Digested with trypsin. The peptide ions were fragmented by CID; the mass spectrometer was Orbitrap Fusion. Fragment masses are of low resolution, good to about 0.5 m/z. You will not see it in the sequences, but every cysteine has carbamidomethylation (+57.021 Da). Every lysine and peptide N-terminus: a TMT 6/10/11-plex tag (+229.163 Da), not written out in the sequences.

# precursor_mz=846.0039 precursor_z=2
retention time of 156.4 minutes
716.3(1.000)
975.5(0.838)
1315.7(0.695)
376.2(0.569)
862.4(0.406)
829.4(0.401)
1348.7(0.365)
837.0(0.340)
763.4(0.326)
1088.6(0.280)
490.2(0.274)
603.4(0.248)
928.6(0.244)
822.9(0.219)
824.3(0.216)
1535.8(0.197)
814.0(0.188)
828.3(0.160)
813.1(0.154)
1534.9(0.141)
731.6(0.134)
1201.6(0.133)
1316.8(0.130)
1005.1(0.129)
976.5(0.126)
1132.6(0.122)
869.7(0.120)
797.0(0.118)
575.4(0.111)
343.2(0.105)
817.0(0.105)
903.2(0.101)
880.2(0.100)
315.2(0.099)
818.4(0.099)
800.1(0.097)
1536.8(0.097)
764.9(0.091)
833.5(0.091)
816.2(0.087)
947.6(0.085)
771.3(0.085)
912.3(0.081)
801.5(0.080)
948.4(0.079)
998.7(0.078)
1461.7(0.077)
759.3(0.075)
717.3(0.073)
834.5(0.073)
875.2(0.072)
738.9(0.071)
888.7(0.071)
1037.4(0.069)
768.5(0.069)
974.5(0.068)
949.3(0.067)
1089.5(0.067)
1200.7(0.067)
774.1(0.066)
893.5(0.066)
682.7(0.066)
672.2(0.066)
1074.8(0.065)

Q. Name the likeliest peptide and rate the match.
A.
- LFLCVLPQDK	almost certain, 99%

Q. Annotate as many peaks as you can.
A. {"a1": 315.2, "b1": 343.2, "y1": 376.2, "b2": 490.2, "a3": 575.4, "b3": 603.4, "y4": 716.3, "y4 isotope": 717.3, "b4": 763.4, "y5": 829.4, "parent-H2O++": 837.0, "b5": 862.4, "y6": 928.6, "a6": 947.6, "b6": 975.5, "b6 isotope": 976.5, "y7": 1088.6, "y7 isotope": 1089.5, "b8": 1200.7, "y8": 1201.6, "b9": 1315.7, "b9 isotope": 1316.8, "y9": 1348.7}

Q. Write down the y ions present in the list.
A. y1, y4, y5, y6, y7, y8 and y9.

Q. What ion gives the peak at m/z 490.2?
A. m/z 490.2 corresponds to b2, i.e. the first 2 residues (LF), charge 1+.